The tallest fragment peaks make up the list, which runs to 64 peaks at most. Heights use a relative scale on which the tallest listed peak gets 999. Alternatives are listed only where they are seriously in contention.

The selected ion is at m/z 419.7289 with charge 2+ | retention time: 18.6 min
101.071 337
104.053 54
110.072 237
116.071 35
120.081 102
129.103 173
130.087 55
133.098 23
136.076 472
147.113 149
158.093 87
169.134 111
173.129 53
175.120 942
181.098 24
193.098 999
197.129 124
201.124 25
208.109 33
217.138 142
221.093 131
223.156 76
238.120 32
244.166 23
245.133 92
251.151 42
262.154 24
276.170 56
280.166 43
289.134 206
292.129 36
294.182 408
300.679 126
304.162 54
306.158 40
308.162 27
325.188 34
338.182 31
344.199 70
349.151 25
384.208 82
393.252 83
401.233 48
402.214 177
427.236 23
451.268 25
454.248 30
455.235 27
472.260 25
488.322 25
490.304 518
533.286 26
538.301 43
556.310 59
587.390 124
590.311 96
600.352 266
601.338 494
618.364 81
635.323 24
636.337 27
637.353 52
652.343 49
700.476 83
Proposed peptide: GYQPVFK (99%)
Elemental formula: C41H59N9O10 | Bonds covered: 5 of 6 | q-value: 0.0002 | From protein: ThiH protein (thiH, Q72AA4) | Position in protein: 411-417 | Species: Nitratidesulfovibrio vulgaris | Measured neutral mass: 837.443 Da | Order not shown by the fragments: G1-Y2
Fragment matches: 101.071: immonium Q; 120.081: immonium F; 129.103: y1-H2O; 130.087: y1-NH3; 136.076: immonium Y; 147.113: y1; 169.134: internal PV-CO; 193.098: a2; 197.129: internal PV; 221.093: b2; 276.170: y2-H2O; 292.129: internal YQ; 294.182: y2; 325.188: internal QPV; 344.199: internal PVF; 349.151: b3; 393.252: y3; 472.260: internal QPVF; 490.304: y4; 601.338: y5-NH3; 618.364: y5

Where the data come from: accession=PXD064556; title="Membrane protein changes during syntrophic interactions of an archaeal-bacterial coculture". The study covers Nitratidesulfovibrio vulgaris str. Hildenborough and Methanococcus maripaludis S2. Proteolysis was carried out with trypsin. Acquisition: HCD on Orbitrap Exploris 480.